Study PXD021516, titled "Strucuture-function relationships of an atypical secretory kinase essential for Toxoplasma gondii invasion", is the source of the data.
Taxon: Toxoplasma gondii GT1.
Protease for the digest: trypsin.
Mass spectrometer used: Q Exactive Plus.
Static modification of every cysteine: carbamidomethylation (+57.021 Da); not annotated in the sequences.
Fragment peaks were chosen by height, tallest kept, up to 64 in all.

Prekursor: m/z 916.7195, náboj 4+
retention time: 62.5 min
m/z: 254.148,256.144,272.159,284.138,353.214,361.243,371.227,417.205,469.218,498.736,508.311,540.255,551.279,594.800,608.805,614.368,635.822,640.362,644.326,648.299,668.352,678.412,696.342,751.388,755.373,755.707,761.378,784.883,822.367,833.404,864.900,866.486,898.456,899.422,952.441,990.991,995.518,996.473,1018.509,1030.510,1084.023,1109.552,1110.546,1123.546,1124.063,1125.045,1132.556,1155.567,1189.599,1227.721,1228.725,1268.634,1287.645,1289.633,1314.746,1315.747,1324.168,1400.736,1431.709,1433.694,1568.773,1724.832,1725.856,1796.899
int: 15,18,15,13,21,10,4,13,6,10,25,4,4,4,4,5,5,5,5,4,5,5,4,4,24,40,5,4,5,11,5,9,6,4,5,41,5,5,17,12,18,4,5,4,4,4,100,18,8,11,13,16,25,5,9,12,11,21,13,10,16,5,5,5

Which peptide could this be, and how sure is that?
AVTVFNEKEPTAIPWGQAGVHYICESTGIFLTK
Reliability: 99%

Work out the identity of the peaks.
b3-H2O (254.148), internal PW-CO (256.144), b3 (272.159), internal PW (284.138), b4-H2O (353.214), y3 (361.243), b4 (371.227), internal PWGQ (469.218), y4 (508.311), internal PWGQA (540.255), b11++ (608.805), b12-NH3++ (635.822), b12++ (644.326), y6 (678.412), y20+++ (755.373), y20+++ isotope (755.707), b7 (761.378), y13++ (784.883), y8 (866.486), y16++ (898.456), y18++ (990.991), y9 (995.518), b9 (1018.509), y19++ (1084.023), y20-H2O++ (1123.546), y20++ (1132.556), y10 (1155.567), b22-H2O++ (1189.599), y11 (1268.634), b12 (1287.645), b13 (1400.736), y12 (1431.709), y13 (1568.773), y15 (1724.832), y32++ (1796.899)

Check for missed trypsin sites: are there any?
1 altogether: after K8.

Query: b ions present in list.
b3, b4, b7, b9, b11, b12 and b13.